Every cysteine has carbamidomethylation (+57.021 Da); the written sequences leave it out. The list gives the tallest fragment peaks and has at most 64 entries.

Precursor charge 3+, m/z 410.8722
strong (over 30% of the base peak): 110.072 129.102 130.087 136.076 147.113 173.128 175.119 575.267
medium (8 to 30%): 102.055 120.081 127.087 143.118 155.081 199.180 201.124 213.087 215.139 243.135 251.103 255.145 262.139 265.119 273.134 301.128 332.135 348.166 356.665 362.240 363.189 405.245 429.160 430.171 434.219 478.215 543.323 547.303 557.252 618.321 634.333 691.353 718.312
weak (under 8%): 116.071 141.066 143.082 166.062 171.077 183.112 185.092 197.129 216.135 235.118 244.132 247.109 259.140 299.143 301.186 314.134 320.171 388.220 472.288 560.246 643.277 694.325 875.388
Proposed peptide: ILEYHPDTDK
Estimated probability: 0.98
PTMs: none | Matched intensity: 50% | Measured neutral mass: 1229.595 Da | Order not shown by the fragments: I1-E3
Identified fragments:
imm(E) 102.055
imm(H) 110.072
y1-H2O 129.102
y1-NH3 130.087
imm(Y) 136.076
y1 147.113
a2 199.180
y2-H2O 244.132
y2 262.139
int. PDT 314.134
y6^2+ 356.665
y3 363.189
int. PDTD 429.160
int. EYH 430.171
y4 478.215
y5-H2O 557.252
y5 575.267
y7 875.388

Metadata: Source species: Phaeodactylum tricornutum. Recorded for this sample: strain: Pt1 CCMP2561; material: cells; time: 7 days. Enzyme used for proteolysis: trypsin. Measured on Q Exactive HF (HCD).